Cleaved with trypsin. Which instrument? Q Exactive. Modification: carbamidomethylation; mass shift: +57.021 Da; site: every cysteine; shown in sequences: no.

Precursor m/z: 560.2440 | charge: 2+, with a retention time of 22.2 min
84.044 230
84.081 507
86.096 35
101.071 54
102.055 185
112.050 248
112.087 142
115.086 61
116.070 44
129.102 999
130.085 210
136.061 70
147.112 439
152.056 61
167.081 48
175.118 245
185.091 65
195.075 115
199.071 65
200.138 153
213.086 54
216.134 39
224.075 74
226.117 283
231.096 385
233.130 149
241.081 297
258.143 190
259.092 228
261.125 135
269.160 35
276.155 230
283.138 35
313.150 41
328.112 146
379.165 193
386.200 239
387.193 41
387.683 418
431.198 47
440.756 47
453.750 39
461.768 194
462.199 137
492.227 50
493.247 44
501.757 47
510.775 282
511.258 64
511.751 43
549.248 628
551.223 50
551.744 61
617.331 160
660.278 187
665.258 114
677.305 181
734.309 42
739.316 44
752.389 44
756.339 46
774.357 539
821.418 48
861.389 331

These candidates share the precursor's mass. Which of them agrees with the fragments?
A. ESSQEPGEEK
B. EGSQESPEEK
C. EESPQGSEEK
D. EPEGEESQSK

Pick C, EESPQGSEEK.

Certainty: 99%
Peak annotations:
- 84.04: immonium E-18
- 84.08: immonium K-17
- 101.07: immonium Q
- 102.06: a_1
- 129.10: y_1-18
- 130.09: y_1-17
- 147.11: y_1
- 167.08: int. SP-18
- 185.09: int. SP
- 226.12: int. PQ
- 231.10: a_2
- 241.08: b_2-18
- 258.14: y_2-18
- 259.09: b_2
- 276.16: y_2
- 283.14: int. PQG
- 313.15: int. SPQ
- 328.11: b_3-18
- 387.68: y_7^2
- 431.20: y_8^2
- 492.23: y_4
- 549.25: y_5
- 660.28: y_6-17
- 677.31: y_6
- 774.36: y_7
- 861.39: y_8